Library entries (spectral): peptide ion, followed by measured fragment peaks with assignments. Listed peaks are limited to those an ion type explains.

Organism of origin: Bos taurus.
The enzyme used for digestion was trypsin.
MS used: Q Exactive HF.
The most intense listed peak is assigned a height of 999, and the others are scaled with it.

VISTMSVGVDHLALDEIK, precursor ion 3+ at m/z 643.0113
(147.113 162) "y1"
(185.165 999) "a2"
(201.124 82) "int. IS"
(213.160 345) "b2"
(260.198 183) "y2"
(389.236 72) "y3"
(605.331 89) "y11 2+"
(688.386 153) "y6"
(698.376 138) "y13 2+"
(763.891 220) "y14 2+"
(814.411 71) "y15 2+"
(857.943 298) "y16 2+"
(938.528 87) "y8"
(1053.555 87) "y9"
(1209.647 282) "y11"
(1395.748 107) "y13"
How sure: 99%

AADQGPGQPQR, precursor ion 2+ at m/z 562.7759
(101.071 144) "imm. Q"
(115.086 250) "a2"
(143.081 288) "b2"
(175.119 307) "y1"
(244.093 279) "int. DQ"
(258.105 145) "b3"
(301.116 130) "int. DQG"
(386.165 138) "b4"
(400.230 999) "y3"
(585.309 128) "y5"
(682.363 890) "y6"
(739.384 770) "y7"
How sure: 99%